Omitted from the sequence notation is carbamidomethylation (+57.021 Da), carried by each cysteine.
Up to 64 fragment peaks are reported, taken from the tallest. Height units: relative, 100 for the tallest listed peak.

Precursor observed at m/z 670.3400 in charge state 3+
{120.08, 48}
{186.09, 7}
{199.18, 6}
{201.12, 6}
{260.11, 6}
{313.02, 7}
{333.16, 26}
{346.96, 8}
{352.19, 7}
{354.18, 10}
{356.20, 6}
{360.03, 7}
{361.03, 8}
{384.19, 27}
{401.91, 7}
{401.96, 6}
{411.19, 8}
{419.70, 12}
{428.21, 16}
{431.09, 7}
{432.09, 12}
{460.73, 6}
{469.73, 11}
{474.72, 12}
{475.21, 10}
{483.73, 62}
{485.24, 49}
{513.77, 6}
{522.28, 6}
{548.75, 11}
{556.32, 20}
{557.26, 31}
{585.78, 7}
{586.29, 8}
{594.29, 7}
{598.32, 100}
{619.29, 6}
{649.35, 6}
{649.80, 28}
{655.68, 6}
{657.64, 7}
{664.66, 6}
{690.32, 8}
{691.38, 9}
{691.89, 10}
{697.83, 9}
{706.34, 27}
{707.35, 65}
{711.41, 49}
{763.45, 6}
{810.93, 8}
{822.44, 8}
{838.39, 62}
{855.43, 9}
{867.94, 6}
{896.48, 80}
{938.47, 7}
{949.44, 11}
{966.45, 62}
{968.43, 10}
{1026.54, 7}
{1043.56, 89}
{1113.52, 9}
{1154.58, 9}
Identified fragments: 384.19: y3, 485.24: y4, 598.32: y5, 711.41: y6, 356.20: y6++, 896.48: y8, 1043.56: y9, 522.28: y9++, 707.35: b6, 354.18: b6++, 838.39: b7, 419.70: b7++, 966.45: b8, 483.73: b8++, 1113.52: b9, 557.26: b9++, 649.80: b11++, 706.34: b12++, 938.47: b16++, 822.44: y7-NH3, 513.77: y9-NH3++, 1154.58: y10-NH3, 619.29: b5-NH3, 690.32: b6-NH3, 411.19: b7-NH3++, 474.72: b8-H2O++, 475.21: b8-NH3++, 548.75: b9-NH3++, 697.83: b12-NH3++, 664.66: precursor-NH3+++, 186.09: GQ internal, 260.11: MQ internal, 333.16: QFG internal, 120.08: imm(F)
Best hit: QLHEQAMQFGQLLTHLD [probable, 90%]
Formula: C88H137N25O27S
Theoretical neutral mass: 2007.9836 Da
Precursor error: +7.2 ppm
Share of listed intensity explained: 79%
Bonds covered: 9 of 16
From protein: Dynactin subunit 2 (DCTN2, Q13561)
Protein positions: 338-354
Taxon: Homo sapiens
Neutral mass: 2007.998 Da
Residues the ladder does not order: Q1-A6, G10-Q11, H15-L16

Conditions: The sample was taken from Homo sapiens. How were the ions fragmented? By HCD.